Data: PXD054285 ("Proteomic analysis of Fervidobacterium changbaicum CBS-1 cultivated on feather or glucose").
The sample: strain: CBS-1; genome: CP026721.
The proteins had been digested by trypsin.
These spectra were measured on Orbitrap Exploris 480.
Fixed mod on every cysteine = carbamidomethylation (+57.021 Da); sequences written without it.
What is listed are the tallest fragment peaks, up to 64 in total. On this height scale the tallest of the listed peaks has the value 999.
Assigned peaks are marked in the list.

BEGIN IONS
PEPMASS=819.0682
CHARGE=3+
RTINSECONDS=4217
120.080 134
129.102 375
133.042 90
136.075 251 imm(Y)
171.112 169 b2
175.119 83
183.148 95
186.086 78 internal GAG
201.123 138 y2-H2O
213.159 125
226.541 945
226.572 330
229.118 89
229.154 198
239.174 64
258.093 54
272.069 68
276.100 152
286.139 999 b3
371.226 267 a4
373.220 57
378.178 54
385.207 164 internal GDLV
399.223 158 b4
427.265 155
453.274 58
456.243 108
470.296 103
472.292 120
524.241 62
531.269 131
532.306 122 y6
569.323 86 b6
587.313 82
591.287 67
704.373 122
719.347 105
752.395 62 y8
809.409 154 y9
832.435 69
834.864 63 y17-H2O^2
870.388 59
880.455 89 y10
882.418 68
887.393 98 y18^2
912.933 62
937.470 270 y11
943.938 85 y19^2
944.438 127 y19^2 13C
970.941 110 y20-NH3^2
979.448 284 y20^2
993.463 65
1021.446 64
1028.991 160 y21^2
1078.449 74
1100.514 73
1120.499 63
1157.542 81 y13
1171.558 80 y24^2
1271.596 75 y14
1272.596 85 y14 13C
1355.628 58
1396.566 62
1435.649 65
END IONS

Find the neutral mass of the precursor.
Applying (m/z − 1.00728) × 3 yields 2454.183 Da.

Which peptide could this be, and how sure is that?
IGDLVAISDHYNGYGAGGYKGGALS
Probability correct: 99%
Competing matches: none

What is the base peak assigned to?
m/z 286.139: b3, the first 3 residues (IGD), charge 1+.

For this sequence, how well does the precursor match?
Error +0.5 ppm vs. calculated m/z 819.0678.

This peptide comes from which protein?
DUF4438 domain-containing protein (CBS1_09880, A0AAE5XDD6), residues 225 to 249.